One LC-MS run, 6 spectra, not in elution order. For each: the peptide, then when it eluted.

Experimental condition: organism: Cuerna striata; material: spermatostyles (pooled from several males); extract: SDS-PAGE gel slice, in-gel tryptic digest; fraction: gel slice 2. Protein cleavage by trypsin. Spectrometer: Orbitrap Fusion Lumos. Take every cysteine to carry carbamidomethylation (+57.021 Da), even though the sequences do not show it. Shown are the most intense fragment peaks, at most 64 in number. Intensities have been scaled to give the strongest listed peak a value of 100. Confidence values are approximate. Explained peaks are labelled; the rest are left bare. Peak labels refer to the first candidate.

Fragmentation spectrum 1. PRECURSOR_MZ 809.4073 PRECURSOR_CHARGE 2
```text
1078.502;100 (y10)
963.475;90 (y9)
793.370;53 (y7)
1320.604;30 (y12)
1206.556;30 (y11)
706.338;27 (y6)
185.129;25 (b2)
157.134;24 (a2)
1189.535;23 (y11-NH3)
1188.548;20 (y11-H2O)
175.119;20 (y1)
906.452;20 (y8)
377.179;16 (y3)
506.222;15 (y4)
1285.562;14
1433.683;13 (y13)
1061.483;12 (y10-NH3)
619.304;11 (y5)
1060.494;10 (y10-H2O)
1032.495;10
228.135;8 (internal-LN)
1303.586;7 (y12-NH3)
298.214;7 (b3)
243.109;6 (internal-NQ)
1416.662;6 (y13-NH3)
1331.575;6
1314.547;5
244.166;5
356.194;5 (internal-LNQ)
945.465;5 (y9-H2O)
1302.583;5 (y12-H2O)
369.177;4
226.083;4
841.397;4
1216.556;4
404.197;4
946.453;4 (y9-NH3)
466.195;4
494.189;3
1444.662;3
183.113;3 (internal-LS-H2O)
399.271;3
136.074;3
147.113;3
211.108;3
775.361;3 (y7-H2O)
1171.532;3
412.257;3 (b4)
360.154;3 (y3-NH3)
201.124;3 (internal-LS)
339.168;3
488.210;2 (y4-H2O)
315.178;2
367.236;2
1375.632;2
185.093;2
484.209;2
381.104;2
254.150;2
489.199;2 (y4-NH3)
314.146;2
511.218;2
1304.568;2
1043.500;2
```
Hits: {"AILNQN[+0.9840]GLSSIESDR": 0.99}
tR = 73.4 min

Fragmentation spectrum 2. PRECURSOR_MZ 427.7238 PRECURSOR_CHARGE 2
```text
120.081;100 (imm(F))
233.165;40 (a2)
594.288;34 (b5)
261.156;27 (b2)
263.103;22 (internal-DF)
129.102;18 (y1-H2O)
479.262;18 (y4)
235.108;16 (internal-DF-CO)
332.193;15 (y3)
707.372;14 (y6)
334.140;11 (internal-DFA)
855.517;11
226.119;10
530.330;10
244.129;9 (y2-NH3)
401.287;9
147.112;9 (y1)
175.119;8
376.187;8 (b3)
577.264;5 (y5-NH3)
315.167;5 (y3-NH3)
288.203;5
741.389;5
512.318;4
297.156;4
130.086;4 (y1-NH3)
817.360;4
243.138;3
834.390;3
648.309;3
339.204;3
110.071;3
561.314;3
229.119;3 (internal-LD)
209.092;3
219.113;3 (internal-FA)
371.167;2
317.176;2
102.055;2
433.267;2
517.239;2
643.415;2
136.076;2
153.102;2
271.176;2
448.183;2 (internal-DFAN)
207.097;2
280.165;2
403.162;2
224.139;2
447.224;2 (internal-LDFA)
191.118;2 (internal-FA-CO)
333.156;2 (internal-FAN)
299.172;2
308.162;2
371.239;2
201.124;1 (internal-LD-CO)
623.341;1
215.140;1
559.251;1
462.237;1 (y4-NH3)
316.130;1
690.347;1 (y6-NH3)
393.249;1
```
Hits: {"FLDFANK": 0.99}
tR = 66.6 min

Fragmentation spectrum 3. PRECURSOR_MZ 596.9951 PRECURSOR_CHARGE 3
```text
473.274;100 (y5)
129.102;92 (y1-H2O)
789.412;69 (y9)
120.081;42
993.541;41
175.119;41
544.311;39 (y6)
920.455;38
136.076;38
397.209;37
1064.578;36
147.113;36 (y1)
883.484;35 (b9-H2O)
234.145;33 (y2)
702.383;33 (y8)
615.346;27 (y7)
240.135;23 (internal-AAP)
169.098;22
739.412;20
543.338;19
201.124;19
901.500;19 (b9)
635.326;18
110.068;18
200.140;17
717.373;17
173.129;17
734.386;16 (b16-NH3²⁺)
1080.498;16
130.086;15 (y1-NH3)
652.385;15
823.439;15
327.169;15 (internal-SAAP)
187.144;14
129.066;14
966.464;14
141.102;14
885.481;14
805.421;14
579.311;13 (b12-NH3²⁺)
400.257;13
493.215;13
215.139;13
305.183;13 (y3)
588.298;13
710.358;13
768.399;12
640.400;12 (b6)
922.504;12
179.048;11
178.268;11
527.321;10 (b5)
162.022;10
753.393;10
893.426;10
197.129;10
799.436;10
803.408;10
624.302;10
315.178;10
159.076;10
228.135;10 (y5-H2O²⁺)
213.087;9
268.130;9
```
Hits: {"KLPTSLSSSVSSAAPAASK": 0.99}
tR = 54.4 min

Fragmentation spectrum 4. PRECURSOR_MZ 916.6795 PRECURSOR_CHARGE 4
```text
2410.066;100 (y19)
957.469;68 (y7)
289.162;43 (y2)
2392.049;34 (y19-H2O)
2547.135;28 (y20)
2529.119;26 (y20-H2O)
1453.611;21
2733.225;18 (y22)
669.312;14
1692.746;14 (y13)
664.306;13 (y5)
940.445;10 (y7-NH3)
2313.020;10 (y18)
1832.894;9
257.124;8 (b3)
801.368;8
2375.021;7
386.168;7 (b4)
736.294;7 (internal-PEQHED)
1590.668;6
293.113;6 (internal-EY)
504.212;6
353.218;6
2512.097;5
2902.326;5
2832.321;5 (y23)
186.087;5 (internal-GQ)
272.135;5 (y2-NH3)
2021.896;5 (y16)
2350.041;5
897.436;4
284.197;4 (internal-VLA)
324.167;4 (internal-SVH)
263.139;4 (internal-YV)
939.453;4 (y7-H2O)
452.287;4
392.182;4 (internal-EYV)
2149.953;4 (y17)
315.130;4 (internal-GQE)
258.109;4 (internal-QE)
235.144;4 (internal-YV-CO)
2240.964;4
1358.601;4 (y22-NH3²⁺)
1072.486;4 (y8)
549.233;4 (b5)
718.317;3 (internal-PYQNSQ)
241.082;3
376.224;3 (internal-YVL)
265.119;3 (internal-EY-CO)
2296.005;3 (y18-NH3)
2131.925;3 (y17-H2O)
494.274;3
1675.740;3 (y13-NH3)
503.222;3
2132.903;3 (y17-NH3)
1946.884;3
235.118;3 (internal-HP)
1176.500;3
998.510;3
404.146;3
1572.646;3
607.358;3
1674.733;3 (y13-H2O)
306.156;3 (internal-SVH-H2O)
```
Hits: {"AGQEYVLAVSVHPYQNSQPEQHEDHRPYDNR": 0.99}
tR = 62.1 min

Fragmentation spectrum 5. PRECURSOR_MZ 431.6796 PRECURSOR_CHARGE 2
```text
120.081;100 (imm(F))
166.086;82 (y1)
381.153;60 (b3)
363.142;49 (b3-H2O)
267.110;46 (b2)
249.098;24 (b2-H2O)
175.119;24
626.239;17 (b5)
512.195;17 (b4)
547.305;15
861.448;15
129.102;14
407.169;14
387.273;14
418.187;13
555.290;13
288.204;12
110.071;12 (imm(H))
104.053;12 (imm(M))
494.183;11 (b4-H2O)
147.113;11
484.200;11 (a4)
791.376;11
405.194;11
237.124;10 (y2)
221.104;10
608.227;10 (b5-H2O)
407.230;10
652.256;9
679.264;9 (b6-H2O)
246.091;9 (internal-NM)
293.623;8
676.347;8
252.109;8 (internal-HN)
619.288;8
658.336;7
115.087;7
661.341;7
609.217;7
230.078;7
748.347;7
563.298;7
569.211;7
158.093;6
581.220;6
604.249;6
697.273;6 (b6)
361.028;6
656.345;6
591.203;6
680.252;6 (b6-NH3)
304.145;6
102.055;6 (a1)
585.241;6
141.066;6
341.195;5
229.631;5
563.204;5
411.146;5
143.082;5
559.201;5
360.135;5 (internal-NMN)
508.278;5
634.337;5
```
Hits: {"EHNMNAF": 0.95}
tR = 41.5 min

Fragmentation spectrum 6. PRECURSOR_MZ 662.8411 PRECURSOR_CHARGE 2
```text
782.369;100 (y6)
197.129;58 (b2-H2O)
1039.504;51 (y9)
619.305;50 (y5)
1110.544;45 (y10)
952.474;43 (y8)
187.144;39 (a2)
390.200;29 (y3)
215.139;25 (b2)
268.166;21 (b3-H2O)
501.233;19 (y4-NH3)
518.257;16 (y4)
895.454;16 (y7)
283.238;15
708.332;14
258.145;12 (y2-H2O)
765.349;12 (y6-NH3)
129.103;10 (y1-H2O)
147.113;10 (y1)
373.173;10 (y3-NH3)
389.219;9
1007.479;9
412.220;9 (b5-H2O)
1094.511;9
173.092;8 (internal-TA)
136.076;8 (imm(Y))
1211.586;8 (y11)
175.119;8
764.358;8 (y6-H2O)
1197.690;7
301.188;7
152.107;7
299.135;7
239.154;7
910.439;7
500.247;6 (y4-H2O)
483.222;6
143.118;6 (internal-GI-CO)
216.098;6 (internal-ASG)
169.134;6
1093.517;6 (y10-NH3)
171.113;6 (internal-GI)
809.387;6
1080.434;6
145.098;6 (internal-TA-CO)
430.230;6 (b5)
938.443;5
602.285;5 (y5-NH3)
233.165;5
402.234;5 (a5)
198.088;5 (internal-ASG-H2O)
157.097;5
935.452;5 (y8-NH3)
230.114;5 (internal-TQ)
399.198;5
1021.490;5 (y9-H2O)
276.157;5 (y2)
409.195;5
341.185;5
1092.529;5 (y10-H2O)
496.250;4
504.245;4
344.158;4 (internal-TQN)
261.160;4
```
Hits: {"LTASGIYTQNEK": 0.99}
tR = 48.0 min